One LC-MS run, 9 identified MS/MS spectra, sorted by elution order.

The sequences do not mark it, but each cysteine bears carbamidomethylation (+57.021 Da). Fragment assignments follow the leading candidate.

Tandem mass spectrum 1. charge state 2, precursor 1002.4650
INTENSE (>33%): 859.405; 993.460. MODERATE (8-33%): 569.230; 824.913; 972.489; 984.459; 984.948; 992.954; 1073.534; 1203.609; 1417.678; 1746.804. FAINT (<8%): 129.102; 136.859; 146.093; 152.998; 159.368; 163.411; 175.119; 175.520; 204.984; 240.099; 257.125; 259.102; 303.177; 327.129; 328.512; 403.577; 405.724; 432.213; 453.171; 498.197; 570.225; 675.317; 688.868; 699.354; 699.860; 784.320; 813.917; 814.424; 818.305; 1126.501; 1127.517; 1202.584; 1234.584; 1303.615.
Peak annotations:
y7 859.41
prec-NH3 2+ 993.46
prec-H2O 2+ 992.95
b6-NH3 569.23
y8 972.49
y12 1417.68
y9 1073.53
y16 1746.80
b8-NH3 784.32
y2 303.18
y11 1303.62
y5 675.32
b2-NH3 240.10
b2 257.13
b5-NH3 498.20
y10 1202.58
b11-H2O 1126.50
internal SGN 259.10
y3 432.21
y1 175.12
b3-NH3 327.13
Ranking:
1) QQSGNANTETLPSGWEQR isolated at M+1, probability 90%
Calculated monoisotopic mass: 2001.9140 Da; Protein match: NEDD4-like E3 ubiquitin-protein ligase WWP1 (WWP1, Q9H0M0); Taxon: Homo sapiens

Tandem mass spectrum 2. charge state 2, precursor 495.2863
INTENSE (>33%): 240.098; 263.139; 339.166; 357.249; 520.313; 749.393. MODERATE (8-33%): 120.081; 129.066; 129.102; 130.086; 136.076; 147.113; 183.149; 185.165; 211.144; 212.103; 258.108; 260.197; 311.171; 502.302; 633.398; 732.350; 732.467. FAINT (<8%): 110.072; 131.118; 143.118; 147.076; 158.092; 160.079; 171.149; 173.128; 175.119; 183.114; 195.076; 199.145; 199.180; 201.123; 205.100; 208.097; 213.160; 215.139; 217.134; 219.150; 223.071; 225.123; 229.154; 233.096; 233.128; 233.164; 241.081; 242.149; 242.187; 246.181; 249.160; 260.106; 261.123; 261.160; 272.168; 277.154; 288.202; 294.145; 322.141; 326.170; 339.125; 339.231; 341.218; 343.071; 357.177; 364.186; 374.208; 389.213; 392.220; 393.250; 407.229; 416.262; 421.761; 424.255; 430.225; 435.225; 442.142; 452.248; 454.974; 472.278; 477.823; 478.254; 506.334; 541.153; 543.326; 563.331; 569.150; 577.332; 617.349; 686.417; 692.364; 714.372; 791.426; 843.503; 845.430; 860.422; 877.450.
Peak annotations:
y3 357.25
y4 520.31
b2-H2O 240.10
b3-H2O 339.17
y6 732.47
y1 147.11
y5 633.40
y1-H2O 129.10
b2 258.11
internal PL-CO 183.15
Y immonium 136.08
y2 260.20
y1-NH3 130.09
internal PL 211.14
y4-H2O 502.30
internal VI-CO 185.17
internal IYP 374.21
b4-H2O 452.25
internal YP 261.12
y7-NH3 843.50
internal VI 213.16
b3 357.18
internal IY-CO 249.16
internal YP-CO 233.13
internal IY 277.15
b2-NH3 241.08
internal QVI 341.22
y2-H2O 242.19
Ranking:
1) EQVIYPLK, probability 99%
Calculated monoisotopic mass: 988.5593 Da; Error: -1.3 ppm; Protein match: Lysosomal cobalamin transporter ABCD4 (ABCD4, O14678); Taxon: Homo sapiens

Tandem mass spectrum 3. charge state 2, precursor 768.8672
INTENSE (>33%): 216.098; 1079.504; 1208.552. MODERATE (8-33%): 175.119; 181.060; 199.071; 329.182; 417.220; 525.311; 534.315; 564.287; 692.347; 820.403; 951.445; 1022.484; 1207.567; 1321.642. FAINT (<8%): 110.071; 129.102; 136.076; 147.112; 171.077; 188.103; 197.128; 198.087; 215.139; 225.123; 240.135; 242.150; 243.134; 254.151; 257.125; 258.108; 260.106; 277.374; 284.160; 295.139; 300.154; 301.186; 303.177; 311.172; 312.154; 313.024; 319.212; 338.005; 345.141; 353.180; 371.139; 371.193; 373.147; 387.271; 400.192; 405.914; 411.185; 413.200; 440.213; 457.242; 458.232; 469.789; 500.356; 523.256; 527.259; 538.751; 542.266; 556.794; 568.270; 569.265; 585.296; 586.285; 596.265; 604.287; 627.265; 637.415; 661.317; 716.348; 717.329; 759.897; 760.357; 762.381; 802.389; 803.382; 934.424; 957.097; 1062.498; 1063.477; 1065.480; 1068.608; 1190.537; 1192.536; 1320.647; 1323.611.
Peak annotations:
b2 216.10
y9 1079.50
y10 1208.55
y7 951.45
y6 820.40
y11 1321.64
y5 692.35
y4 564.29
y8 1022.48
b3 329.18
y1 175.12
y3 417.22
b2-NH3 199.07
y2 303.18
internal QL 242.15
y6-NH3 803.38
b6-H2O 568.27
internal LQ[Deamidated] 243.13
b2-H2O 198.09
internal MQ 260.11
internal LQ[Deamidated]-CO 215.14
b6 586.29
internal QQ 257.13
internal LQ[Deamidated]G 300.15
b3-NH3 312.15
y11 2+ 661.32
prec-NH3 2+ 760.36
y3-NH3 400.19
b7 717.33
a2 188.10
b3-H2O 311.17
y7-NH3 934.42
b4-H2O 440.21
internal QLQ[Deamidated] 371.19
internal Q[Deamidated]GA 258.11
y10-NH3 2+ 596.27
a3 301.19
Ranking:
1) SQLQ[Deamidated]GAMQQFNQR, probability 95%
2) SQLQGAMQQFNQR isolated at M+1, probability 5%
Either deamidation, or the instrument picked a heavier isotope.
Calculated monoisotopic mass: 1535.7151 Da; Error: +3.1 ppm; Protein match: E3 ubiquitin-protein ligase Itchy homolog (ITCH, Q96J02); Taxon: Homo sapiens

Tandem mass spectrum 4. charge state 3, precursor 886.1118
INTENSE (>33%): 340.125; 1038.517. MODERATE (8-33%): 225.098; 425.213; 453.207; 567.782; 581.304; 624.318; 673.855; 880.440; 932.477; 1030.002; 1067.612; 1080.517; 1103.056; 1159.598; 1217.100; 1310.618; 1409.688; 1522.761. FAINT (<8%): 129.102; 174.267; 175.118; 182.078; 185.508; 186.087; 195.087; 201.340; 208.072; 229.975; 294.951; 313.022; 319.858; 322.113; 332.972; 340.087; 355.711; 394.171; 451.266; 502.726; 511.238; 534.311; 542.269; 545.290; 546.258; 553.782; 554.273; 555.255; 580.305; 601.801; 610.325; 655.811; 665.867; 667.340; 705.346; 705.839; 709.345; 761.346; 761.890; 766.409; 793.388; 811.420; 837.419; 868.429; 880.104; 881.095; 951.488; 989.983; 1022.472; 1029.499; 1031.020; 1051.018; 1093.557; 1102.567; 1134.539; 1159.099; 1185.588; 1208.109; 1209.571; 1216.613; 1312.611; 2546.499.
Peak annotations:
y18 2+ 1038.52
b3 340.13
b4 453.21
b2 225.10
y10 1310.62
b5 581.30
b11 2+ 567.78
y16 2+ 932.48
prec-NH3 3+ 880.44
y11 1409.69
b19-H2O 2+ 1030.00
b12 2+ 624.32
a4 425.21
y8 1080.52
b13 2+ 673.86
y12 1522.76
y1 175.12
b10 2+ 511.24
y5 709.35
y7 951.49
y18-H2O 2+ 1029.50
y17 2+ 989.98
y9 1209.57
y19 2+ 1102.57
b7 793.39
prec-H2O 3+ 880.10
y20 2+ 1159.10
y10 2+ 655.81
y19-H2O 2+ 1093.56
b10-NH3 2+ 502.73
y12 2+ 761.89
y21 2+ 1216.61
y21-NH3 2+ 1208.11
y11 2+ 705.35
b11 1134.54
y3 451.27
y4 580.31
b3-H2O 322.11
Ranking:
1) SHDLKPN[Deamidated]GGNILVTEENKEEYIR, probability 99%
Calculated monoisotopic mass: 2655.3140 Da; Error: -0.2 ppm; Protein match: E3 ubiquitin-protein ligase Itchy homolog (ITCH, Q96J02); Taxon: Homo sapiens

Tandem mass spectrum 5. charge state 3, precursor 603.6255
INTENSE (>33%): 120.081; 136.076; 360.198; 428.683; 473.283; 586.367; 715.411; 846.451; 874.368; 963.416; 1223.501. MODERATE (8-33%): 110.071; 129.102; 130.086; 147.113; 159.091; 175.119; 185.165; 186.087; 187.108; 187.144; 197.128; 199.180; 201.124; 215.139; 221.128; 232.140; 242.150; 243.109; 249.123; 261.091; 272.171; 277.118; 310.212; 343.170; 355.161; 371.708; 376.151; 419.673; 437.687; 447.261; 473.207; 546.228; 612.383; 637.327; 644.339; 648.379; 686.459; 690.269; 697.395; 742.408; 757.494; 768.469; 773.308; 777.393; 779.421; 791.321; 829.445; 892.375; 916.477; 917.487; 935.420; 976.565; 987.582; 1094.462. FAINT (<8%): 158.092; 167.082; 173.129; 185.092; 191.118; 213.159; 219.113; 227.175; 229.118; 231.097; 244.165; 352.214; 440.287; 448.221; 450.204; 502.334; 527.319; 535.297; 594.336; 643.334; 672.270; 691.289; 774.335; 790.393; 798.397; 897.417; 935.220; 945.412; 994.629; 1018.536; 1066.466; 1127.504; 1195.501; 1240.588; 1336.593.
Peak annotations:
y4 473.28
y5 586.37
y6 715.41
b9 963.42
y7 846.45
y3 360.20
b11 1223.50
Y immonium 136.08
b8-H2O 874.37
y2 232.14
b8 892.38
b9-H2O 2+ 473.21
y1 175.12
b8-H2O 2+ 437.69
internal ME 261.09
y8 917.49
b10 1094.46
b4 546.23
a9 935.42
internal IL-CO 199.18
y6-H2O 697.40
internal QG 186.09
y3-NH3 343.17
internal LQ 242.15
internal IL 227.18
y1-NH3 158.09
y9 1018.54
a10 1066.47
b12 1336.59
b6-H2O 672.27
b9-H2O 945.41
a11 1195.50
Ranking:
1) [Gln->pyro-Glu]-QRYDGSTTAMEILQGR, probability 99%
Calculated monoisotopic mass: 1807.8523 Da; Error: +1.3 ppm; Protein match: WW domain-containing oxidoreductase (WWOX, Q9NZC7); Taxon: Homo sapiens

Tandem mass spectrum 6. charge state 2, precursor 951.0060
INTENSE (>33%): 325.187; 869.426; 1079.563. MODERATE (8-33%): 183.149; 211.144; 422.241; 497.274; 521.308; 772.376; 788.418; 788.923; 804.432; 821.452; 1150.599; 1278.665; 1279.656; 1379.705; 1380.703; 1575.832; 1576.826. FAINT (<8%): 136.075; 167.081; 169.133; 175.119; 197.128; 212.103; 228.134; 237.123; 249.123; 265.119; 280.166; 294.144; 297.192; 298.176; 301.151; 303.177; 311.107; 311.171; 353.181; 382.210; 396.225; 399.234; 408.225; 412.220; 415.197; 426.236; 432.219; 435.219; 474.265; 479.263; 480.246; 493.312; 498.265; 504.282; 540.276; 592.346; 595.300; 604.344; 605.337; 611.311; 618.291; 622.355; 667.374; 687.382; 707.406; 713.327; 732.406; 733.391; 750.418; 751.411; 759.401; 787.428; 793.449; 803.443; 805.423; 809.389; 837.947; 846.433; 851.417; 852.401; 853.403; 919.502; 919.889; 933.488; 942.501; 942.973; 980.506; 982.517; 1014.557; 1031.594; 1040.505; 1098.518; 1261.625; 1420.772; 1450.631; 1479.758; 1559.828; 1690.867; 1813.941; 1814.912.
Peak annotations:
y9 1079.56
y7 869.43
b3 325.19
y10 1150.60
y12 isotope 1380.70
y14 isotope 1576.83
b2 211.14
y12 1379.71
y14 1575.83
b8 821.45
internal PVTQA 497.27
b5 521.31
b8-NH3 804.43
a2 183.15
y14 2+ isotope 788.92
y11 1278.67
y14 2+ 788.42
y6 772.38
b4 422.24
b10 1031.59
b6 622.36
b7 750.42
y2 303.18
internal NPV 311.17
internal PVTQ 426.24
b5-NH3 504.28
y1 175.12
y11-NH3 1261.63
b6-H2O 604.34
a5 493.31
internal PVT 298.18
b7-NH3 733.39
internal PV-CO 169.13
y8 982.52
internal PV 197.13
y7-H2O 851.42
b8-H2O 803.44
internal NP 212.10
y3 432.22
internal TQA 301.15
y7-NH3 isotope 853.40
y7-NH3 852.40
internal NPVT 412.22
internal LN 228.13
internal PVT-H2O 280.17
b7-H2O 732.41
b10-NH3 1014.56
y3-NH3 415.20
a3 297.19
Ranking:
1) PLNPVTQAPLPPGWEQR isolated at M+1, probability 90%
Calculated monoisotopic mass: 1899.0003 Da; Protein match: E3 ubiquitin-protein ligase Itchy homolog (ITCH, Q96J02); Taxon: Homo sapiens

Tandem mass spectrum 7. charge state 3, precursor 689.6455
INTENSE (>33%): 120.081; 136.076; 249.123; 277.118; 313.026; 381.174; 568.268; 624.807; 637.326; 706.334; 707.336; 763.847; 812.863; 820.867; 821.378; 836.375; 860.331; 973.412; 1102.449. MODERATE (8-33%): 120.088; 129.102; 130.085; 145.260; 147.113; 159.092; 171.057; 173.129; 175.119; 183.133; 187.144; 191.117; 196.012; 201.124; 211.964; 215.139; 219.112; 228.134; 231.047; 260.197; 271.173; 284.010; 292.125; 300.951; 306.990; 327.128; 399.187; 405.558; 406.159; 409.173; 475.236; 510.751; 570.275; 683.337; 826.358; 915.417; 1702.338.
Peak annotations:
y11 2+ 624.81
y6 707.34
y14 2+ 820.87
y13 2+ 763.85
y12 2+ 706.33
y7 836.38
y10 2+ 568.27
Y immonium 136.08
y1 175.12
y5 570.28
b15-NH3 2+ 826.36
y8 2+ 475.24
y9 2+ 510.75
b4-H2O 409.17
Ranking:
1) [Gln->pyro-Glu]-QDSLNDYLDAIEHNGHSR, probability 99%
Calculated monoisotopic mass: 2065.9090 Da; Error: +2.8 ppm; Protein match: E3 ubiquitin-protein ligase HECW2 (HECW2, Q9P2P5); Taxon: Homo sapiens

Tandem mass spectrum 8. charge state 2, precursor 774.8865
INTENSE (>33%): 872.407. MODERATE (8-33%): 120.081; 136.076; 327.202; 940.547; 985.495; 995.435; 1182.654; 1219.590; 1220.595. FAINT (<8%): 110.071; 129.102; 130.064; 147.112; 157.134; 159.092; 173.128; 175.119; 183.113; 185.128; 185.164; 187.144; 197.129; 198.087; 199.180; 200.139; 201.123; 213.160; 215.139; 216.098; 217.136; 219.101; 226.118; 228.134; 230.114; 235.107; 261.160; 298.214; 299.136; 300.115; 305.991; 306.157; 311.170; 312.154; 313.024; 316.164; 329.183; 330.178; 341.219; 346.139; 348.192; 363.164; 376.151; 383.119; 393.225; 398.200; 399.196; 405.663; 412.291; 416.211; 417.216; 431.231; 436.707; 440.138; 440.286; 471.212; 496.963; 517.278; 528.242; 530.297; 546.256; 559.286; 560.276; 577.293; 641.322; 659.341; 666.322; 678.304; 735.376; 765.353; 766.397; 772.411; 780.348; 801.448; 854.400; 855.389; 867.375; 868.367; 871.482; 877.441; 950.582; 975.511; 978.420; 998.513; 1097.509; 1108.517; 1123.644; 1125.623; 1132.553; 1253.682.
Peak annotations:
y7 872.41
y8 985.50
F immonium 120.08
y10 isotope 1220.60
y10 1219.59
y9 1132.55
y1 175.12
y7 2+ 436.71
internal SFL 348.19
y7-NH3 855.39
b2 201.12
y7-H2O 854.40
b3-H2O 311.17
internal QS 216.10
internal TQ 230.11
b2-H2O 183.11
y5 678.30
b5-NH3 546.26
y2 306.16
internal SF 235.11
b6-NH3 659.34
internal QS-H2O 198.09
W immonium 159.09
internal QSF 363.16
internal FL 261.16
b4-H2O 398.20
a2 173.13
b3 329.18
b3-NH3 312.15
internal SFL-H2O 330.18
b4 416.21
Ranking:
1) VTQSFLPPGWEMR isolated at M+1, probability 90%
Calculated monoisotopic mass: 1546.7602 Da; Protein match: E3 ubiquitin-protein ligase NEDD4-like (NEDD4L, Q96PU5); Taxon: Homo sapiens

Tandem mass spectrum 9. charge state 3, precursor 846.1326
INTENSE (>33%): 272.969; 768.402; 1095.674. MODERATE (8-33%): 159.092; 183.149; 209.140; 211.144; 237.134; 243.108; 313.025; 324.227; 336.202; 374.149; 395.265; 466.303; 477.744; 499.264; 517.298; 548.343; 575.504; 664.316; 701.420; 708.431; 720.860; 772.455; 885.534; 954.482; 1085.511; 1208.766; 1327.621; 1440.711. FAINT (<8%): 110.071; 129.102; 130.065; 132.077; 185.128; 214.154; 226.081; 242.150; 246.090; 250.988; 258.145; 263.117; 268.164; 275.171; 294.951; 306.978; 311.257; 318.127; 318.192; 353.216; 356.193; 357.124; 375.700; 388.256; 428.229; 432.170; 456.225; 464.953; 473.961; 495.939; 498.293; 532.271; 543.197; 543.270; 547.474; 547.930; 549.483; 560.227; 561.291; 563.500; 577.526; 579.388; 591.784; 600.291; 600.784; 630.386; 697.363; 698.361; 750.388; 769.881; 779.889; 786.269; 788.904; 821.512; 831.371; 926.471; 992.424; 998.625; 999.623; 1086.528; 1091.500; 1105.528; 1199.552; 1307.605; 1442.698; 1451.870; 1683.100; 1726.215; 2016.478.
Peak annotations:
y10 1095.67
b7 768.40
b8 954.48
y7 772.46
W immonium 159.09
b11 2+ 664.32
b4 499.26
b2 237.13
y6 701.42
y10 2+ 548.34
b12 1440.71
y8 885.53
b9 1085.51
internal LP 211.14
y4 517.30
b12 2+ 720.86
internal NQ 243.11
y11 1208.77
b3 336.20
b8 2+ 477.74
b11 1327.62
internal LPL 324.23
a2 209.14
internal PLLAA 466.30
internal LP-CO 183.15
internal PLLA 395.27
internal MNQ 374.15
y5 630.39
b3-H2O 318.19
H immonium 110.07
internal PLLAAI 579.39
y3 388.26
b6 isotope 698.36
b9 2+ 543.27
internal WMN 432.17
internal WMNQ 560.23
y2 275.17
internal NQL 356.19
b10 1199.55
internal MN 246.09
internal QL 242.15
b6 697.36
b7-H2O 750.39
b10 2+ 600.29
internal WM 318.13
y1-H2O 129.10
y9 isotope 999.62
y9 998.63
y2-NH3 258.15
internal QL-CO 214.15
b7-H2O 2+ 375.70
internal PTAW 456.23
internal LA 185.13
Ranking:
1) HVVYPTAWMNQLPLLAAIEIQK isolated at M+1, probability 90%
Calculated monoisotopic mass: 2534.3719 Da; Protein match: Biotinidase (BTD, P43251); Taxon: Homo sapiens

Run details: Taxon: Homo sapiens. Cleaved with trypsin. Frag. method: HCD.